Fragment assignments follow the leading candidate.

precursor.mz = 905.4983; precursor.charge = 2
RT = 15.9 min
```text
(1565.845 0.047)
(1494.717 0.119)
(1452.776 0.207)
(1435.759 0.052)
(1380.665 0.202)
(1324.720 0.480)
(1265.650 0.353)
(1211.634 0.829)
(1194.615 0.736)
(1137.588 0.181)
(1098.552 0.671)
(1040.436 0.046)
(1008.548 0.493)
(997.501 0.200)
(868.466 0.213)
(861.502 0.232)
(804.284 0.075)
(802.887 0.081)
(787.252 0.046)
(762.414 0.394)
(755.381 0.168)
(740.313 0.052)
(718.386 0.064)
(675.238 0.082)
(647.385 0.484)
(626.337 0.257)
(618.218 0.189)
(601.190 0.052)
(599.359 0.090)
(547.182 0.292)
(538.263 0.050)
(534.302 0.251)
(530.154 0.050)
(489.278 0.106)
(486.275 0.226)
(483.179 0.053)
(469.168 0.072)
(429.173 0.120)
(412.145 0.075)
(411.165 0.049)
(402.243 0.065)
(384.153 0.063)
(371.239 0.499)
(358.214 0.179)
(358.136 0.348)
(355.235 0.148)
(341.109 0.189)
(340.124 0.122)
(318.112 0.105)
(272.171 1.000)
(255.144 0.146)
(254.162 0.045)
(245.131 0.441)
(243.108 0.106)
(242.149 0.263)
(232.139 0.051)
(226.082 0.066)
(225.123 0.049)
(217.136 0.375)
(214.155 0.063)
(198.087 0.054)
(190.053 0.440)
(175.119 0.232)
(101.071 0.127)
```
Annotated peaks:
  175.119 y1 +R
  232.139 y2 +G
  402.243 y4 +GI
  489.278 y5 +S
  626.337 y6 +H
  755.381 y7 +E
  868.466 y8 +L
  997.501 y9 +E
  1098.552 y10 +T
  1211.634 y11 +L
  1324.720 y12 +I
  1452.776 y13 +Q
  1565.845 y14 +I
  245.131 b2 +ML
  358.214 b3 +I
  486.275 b4 +Q
  599.359 b5 +I
  1194.615 y11-NH3
  1435.759 y13-NH3
  718.386 y13-NH3++
  217.136 a2
  214.155 internal-IQ-CO
  242.149 internal-IQ
  355.235 internal-LIQ
  411.165 internal-EHSG
  101.071 imm(Q)
What it could be: {"MLIQILTELEHSGIGR": "confident"}
Mods: none | Calculated mass: 1808.9819 Da | Matched intensity: 47% | Neutral mass: 1808.982 Da

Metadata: Cell line proteomes, likely fractionated for deep coverage and in part stable isotope labelled; LC-MS/MS on Orbitrap Fusion Lumos; reprocessed with MaxQuant. The peptides result from digestion with trypsin. Mass spectrometer: Orbitrap Fusion Lumos.